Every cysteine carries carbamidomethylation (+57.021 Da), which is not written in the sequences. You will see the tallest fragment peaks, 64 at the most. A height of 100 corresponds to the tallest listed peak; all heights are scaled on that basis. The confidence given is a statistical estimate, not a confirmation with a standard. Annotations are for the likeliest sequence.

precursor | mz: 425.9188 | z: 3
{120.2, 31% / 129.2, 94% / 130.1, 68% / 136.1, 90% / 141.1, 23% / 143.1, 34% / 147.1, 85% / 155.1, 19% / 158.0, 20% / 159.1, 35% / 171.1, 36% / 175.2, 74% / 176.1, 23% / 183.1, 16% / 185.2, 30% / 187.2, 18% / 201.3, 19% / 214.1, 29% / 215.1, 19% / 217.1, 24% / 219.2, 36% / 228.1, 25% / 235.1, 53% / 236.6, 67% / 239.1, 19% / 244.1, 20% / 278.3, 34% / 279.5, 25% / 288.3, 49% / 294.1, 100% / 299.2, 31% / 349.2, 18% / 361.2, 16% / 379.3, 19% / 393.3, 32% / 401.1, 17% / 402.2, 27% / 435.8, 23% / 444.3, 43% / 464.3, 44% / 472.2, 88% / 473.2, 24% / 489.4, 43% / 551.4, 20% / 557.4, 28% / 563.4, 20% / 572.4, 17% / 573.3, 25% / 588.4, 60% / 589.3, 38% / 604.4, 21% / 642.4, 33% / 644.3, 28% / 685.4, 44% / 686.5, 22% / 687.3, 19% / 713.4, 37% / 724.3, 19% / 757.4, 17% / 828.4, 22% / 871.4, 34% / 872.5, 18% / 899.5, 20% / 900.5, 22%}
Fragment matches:
m/z 147.1: y1
m/z 294.1: y2
m/z 393.3: y3
m/z 464.3: y4
m/z 563.4: y5
m/z 472.2: b4
m/z 236.6: b4^2+
m/z 642.4: b6
m/z 713.4: b7
m/z 129.2: y1-H2O
m/z 557.4: a5
m/z 120.2: Imm-F
m/z 473.2: b4 13C
Putative IDs: {"VRESIGAVAVFK": 0.99}
Elemental formula: C58H98N16O16 | Monoisotopic mass: 1274.7347 Da | Species: Mycolicibacterium smegmatis | Precursor neutral mass: 1274.735 Da

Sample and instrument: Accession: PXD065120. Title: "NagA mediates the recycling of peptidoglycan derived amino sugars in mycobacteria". The sample derives from Mycolicibacterium smegmatis. Conditions of this sample: material: whole cells; medium: Middlebrook 7H9; time: mid-exponential phase (OD600 0.8); genotype: wild type. The digest was prepared with trypsin. Instrument = Orbitrap Fusion. The fragment scans are low resolution (about ±0.5 m/z).